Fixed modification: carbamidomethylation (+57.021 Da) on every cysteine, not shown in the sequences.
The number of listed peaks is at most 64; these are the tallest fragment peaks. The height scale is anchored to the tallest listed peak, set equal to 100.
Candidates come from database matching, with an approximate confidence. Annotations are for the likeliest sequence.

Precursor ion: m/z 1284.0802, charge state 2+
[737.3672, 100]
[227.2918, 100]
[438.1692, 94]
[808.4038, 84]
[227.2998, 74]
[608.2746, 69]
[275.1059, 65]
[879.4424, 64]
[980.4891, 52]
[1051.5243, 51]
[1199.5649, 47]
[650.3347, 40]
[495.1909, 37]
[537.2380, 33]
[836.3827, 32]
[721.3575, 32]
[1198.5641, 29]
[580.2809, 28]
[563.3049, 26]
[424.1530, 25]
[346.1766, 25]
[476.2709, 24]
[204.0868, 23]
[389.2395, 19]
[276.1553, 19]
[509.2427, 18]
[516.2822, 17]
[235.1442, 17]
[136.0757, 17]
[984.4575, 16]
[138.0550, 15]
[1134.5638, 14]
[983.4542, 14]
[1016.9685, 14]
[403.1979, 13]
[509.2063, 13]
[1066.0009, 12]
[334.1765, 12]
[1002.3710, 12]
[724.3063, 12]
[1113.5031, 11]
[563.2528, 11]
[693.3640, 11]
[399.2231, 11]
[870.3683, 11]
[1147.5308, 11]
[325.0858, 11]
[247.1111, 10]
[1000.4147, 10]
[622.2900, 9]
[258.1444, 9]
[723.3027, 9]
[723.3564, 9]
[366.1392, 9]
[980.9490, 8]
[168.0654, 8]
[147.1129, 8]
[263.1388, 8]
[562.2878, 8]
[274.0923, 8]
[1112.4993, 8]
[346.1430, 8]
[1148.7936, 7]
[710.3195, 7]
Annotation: -
Putative peptide: none found

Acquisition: This one is from Homo sapiens. Tissue was pulverised and extracted in RIPA buffer. EVs were isolated by collagenase digestion, size exclusion chromatography and density gradient ultracentrifugation. Digestion used the PreOmics iST kit (Lys-C/trypsin). Label-free LC-MS/MS was run on an Orbitrap Exploris 480. The protein sample was treated with trypsin for digestion. Instrument = Orbitrap Exploris 480; fragmentation = HCD.